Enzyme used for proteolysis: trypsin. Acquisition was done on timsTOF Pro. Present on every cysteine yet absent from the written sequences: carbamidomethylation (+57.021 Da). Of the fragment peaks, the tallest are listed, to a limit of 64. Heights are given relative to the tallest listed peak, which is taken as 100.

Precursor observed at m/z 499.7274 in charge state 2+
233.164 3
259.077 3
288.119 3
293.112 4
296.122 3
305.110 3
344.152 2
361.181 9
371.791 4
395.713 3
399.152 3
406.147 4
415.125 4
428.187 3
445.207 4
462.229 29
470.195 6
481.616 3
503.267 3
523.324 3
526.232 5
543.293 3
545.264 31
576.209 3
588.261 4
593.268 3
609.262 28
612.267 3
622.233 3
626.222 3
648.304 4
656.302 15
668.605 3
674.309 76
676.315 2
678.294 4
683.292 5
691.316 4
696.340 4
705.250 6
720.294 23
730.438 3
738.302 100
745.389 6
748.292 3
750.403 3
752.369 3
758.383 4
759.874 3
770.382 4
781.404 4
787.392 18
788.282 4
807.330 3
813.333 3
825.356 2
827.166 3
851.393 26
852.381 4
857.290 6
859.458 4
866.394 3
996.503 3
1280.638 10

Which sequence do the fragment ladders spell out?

Since the precursor at m/z 499.7274 has charge 2+, its neutral mass is 997.440 Da.

y series (read from the C-terminus; start 19.018, water plus a proton):
y? 361.181: +342.163 = perhaps R + W (order unknown)
y? 462.229: +101.048 = T
y? 609.262: +147.033 = M(+15.99)
y? 738.302: +129.040 = E
y? 851.393: +113.091 = L/I
From the last y ion to the whole peptide (MH+): 147.05 = F

Putting the steps together: FLEM(+15.99)T<342.163>. This is not a full sequence. L = Leu or Ile.

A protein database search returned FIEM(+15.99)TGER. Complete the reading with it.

GER accounts for the 342.163 gap (calc. 342.165).
Peptide mass: 997.454 Da (calculated).

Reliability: very high
Annotation: a2+ at 233.164, internal-TGE at 288.119, y3-NH3+ at 344.152, y3+ at 361.181, y4-NH3+ at 445.207, y4+ at 462.229, y5-CH4SO+ at 545.264, y5+ at 609.262, y6-CH4SO+ at 674.309, y6-H2O+ at 720.294, y6+ at 738.302, y7-CH4SO+ at 787.392, y7+ at 851.393